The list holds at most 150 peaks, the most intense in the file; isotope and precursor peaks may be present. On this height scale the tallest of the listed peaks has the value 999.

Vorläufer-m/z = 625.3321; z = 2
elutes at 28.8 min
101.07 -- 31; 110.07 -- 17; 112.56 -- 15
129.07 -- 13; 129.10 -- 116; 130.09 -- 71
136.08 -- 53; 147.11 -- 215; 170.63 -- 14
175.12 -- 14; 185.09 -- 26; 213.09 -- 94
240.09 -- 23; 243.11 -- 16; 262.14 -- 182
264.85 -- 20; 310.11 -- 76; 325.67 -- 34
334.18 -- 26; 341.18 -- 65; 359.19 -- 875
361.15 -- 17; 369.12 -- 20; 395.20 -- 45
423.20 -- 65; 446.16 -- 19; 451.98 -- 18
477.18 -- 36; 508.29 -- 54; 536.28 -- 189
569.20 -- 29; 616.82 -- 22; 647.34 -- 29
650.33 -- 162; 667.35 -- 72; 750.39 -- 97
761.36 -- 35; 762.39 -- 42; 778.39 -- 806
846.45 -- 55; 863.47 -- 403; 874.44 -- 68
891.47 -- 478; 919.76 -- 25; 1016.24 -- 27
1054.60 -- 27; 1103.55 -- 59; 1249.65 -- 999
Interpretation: DH(cam)LINQIPDK
Match probability: 35%
Other possibilities: (cam)-DHLINQIPDK 25%; D(cam)HLINQIPDK 15%; something else 25%
The peaks do not settle the modification site.
Precursor neutral mass: 1248.650 Da
Assigned peaks (top candidate): 147.11 (y1) | 262.14 (y2) | 359.19 (y3) | 310.11 (b2) | 423.20 (b3) | 536.28 (b4) | 650.33 (b5) | 325.67 (b5(2+)) | 778.39 (b6) | 891.47 (b7) | 1103.55 (b9) | 129.10 (y1-18) | 130.09 (y1-17) | 341.18 (y3-18) | 761.36 (b6-17) | 874.44 (b7-17) | 395.20 (a3) | 508.29 (a4) | 750.39 (a6) | 863.47 (a7) | 616.82 (precursor-17(2+)) | 1249.65 (precursor) | 185.09 (internal PD-28) | 213.09 (internal PD) | 243.11 (internal NQ) | 101.07 (immonium Q) | 110.07 (immonium H)

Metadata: Sample species: Apis mellifera. Experimental condition: material: crude venom. Enzyme used for proteolysis: trypsin. The instrument used was Q Exactive HF-X.